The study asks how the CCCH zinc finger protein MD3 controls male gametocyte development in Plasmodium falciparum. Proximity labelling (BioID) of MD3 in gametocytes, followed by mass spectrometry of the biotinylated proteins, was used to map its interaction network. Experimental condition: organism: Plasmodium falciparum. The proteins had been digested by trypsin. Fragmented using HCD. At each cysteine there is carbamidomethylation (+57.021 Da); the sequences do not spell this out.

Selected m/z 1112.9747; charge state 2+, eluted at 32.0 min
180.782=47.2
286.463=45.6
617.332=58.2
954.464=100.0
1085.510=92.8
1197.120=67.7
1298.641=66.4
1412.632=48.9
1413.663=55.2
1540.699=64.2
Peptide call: EMM[Oxidation]NYQNNVMSSYLNNTR - toss-up, 55%; or EM[Oxidation]MNYQNNVMSSYLNNTR - long shot, 35%
Fragment matches, taking the likeliest candidate: 954.464 is y8, 1085.510 is y9, 1298.641 is y11, 1540.699 is y13, 617.332 is y5, 1412.632 is y12